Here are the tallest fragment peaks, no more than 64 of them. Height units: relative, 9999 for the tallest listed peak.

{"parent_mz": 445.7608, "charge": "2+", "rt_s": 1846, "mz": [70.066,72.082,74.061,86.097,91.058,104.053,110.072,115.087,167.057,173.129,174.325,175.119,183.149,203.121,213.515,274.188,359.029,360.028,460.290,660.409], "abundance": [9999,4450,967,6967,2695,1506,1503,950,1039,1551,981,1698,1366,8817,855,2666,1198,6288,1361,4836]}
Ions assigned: 175.119 is y1; 460.290 is y4; 660.409 is y6; 203.121 is a2; 72.082 is imm V; 74.061 is imm T; 86.097 is imm L/I; 104.053 is imm M
Peptide: MVTVIATR [highly likely]
Chemical formula: C38H71N11O11S
Mass error: +1.7 ppm
Precursor neutral mass: 889.507 Da

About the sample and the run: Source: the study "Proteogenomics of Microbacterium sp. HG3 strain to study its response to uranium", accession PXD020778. Origin (species): Microbacterium sp. Conditions of this sample: strain: HG3. The peptides result from digestion with trypsin. Acquired on Q Exactive HF.